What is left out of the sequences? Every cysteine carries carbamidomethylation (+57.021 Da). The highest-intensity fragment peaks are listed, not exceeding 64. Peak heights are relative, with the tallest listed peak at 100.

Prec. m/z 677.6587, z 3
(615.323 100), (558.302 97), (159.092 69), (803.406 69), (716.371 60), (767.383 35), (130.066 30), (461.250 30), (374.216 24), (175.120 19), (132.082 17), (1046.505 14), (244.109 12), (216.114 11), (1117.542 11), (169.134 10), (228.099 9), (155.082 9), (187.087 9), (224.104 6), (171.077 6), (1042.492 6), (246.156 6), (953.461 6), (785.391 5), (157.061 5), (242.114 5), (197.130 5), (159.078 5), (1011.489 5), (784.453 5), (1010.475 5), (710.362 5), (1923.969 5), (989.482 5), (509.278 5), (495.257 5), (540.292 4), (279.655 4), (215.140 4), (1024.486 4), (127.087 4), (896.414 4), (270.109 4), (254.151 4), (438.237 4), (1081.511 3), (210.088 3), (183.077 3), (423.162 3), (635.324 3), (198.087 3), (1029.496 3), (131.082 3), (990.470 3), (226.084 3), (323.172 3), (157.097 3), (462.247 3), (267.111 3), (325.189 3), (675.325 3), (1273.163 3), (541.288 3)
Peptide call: ASSSSGPSGPVAGWSTGPSGAAR - 0.99
PTMs: none
Intensity explained: 76%
From protein: Transmembrane protein 70, mitochondrial (TMEM70, Q9BUB7)
Residues: 39-61
Taxon: Homo sapiens
Neutral mass: 2029.954 Da
Order not fixed by the main ion series: A1-S2, S3-V11, G20-A21
Matched peaks:
* 127.09 = int. GP-28
* 131.08 = a2
* 155.08 = int. GP
* 159.08 = b2
* 159.09 = W immonium
* 169.13 = int. PV-28
* 175.12 = y1
* 197.13 = int. PV
* 216.11 = int. GW-28
* 224.10 = int. SGP-18
* 228.10 = b3-18
* 242.11 = int. SGP
* 244.11 = int. GW
* 246.16 = y2
* 254.15 = int. GPV
* 279.66 = y6(2+)
* 325.19 = int. GPVA
* 374.22 = y4
* 438.24 = int. PSGPV
* 461.25 = y5
* 509.28 = int. PSGPVA
* 540.29 = y6-18
* 558.30 = y6
* 615.32 = y7
* 716.37 = y8
* 785.39 = y9-18
* 803.41 = y9
* 896.41 = b11-18
* 989.48 = y10
* 1042.49 = b13
* 1046.51 = y11
* 1117.54 = y12

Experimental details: The sample is from Homo sapiens. Proteolytic enzyme: trypsin. Peptides were fragmented with HCD.